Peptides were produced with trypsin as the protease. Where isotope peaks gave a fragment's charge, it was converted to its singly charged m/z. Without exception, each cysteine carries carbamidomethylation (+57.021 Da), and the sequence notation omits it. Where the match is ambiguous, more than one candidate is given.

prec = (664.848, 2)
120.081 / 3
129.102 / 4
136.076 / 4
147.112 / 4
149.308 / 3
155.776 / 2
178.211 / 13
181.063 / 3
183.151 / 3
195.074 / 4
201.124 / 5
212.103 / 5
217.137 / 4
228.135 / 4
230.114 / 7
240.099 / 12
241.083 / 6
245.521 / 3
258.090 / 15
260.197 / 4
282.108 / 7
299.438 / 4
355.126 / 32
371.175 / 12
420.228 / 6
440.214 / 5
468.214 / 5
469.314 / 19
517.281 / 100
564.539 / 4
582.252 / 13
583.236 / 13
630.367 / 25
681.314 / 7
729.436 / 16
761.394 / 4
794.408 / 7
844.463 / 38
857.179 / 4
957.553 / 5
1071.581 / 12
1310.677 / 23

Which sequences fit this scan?
QENLDVLPCLK
ID confidence: 99%

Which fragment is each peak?
y4 at 517.281, y7 at 844.463, b3-NH3 at 355.126, y5 at 630.367, y6 at 729.436, internal PC at 258.090, b5-NH3 at 583.236, b5-H2O at 582.252, b2-H2O at 240.099, internal LPC at 371.175, y9 at 1071.581, a2 at 230.114, b6-H2O at 681.314, b7-H2O at 794.408, b2-NH3 at 241.083, y3 at 420.228, y8 at 957.553, b4-NH3 at 468.214, y1 at 147.112, y1-H2O at 129.102, y2 at 260.197, internal NL at 228.135

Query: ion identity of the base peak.
For m/z 517.281, the assignment is y4: the last 4 residues (PCLK), charge 1+.

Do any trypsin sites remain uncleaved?
No.

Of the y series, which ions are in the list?
y1, y2, y3, y4, y5, y6, y7, y8 and y9.